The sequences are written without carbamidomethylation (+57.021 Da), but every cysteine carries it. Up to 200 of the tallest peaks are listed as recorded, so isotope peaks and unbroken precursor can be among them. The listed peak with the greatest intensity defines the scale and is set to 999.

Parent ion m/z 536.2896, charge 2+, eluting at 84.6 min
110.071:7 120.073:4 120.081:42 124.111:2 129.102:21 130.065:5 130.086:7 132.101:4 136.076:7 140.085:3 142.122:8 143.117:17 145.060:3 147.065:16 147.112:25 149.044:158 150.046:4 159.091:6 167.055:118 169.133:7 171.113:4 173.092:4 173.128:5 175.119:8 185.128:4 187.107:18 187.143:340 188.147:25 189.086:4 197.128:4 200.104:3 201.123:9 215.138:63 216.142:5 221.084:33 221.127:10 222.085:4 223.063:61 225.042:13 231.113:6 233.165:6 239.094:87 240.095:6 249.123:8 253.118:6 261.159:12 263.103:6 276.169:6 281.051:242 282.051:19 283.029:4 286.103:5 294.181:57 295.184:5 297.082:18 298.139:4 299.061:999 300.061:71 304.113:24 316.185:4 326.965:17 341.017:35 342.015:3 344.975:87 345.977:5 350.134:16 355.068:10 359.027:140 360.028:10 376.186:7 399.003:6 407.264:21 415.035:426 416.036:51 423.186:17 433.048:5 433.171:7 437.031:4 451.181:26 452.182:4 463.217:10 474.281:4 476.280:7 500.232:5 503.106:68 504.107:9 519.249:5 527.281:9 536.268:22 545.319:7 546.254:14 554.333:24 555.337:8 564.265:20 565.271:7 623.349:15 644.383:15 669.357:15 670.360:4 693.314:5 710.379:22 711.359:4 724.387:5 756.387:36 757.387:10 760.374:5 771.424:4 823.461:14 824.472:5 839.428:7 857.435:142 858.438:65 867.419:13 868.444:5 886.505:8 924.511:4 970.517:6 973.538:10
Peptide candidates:
  TLTSDFLFK (99%)
Modifications: none; Error: -0.2 ppm; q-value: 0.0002; Residues the ladder does not order: none
Labelled peaks: 120.081 is immonium F | 129.102 is y1-H2O | 130.086 is y1-NH3 | 147.112 is y1 | 187.143 is a2 | 188.147 is a2 M+1 | 197.128 is b2-H2O | 215.138 is b2 | 216.142 is b2 M+1 | 276.169 is y2-H2O | 286.103 is internal TSD-H2O | 294.181 is y2 | 295.184 is y2 M+1 | 304.113 is internal TSD | 316.185 is b3 | 350.134 is internal SDF | 376.186 is internal DFL | 407.264 is y3 | 451.181 is internal TSDF | 452.182 is internal TSDF M+1 | 463.217 is internal SDFL | 500.232 is b5-H2O | 527.281 is precursor-H2O²⁺ | 554.333 is y4 | 555.337 is y4 M+1 | 669.357 is y5 | 670.360 is y5 M+1 | 756.387 is y6 | 757.387 is y6 M+1 | 839.428 is y7-H2O | 857.435 is y7 | 858.438 is y7 M+1 | 970.517 is y8

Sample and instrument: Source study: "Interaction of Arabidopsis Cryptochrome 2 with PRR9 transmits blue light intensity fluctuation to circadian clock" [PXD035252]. Taxon: Arabidopsis thaliana. Recorded for this sample: genotype: PRR9:PRR9-GFP transgenic; material: seedlings; treatment: blue light 40 µmol m-2 s-1; time: 5 h blue light from ZT0 (ZT5); medium: MS medium with 3% sucrose; extract: GFP-Trap immunoprecipitation of PRR9-GFP, on-bead trypsin digest. The digesting enzyme was trypsin. Tandem mass spectra were obtained on Orbitrap Fusion Lumos by means of HCD fragmentation.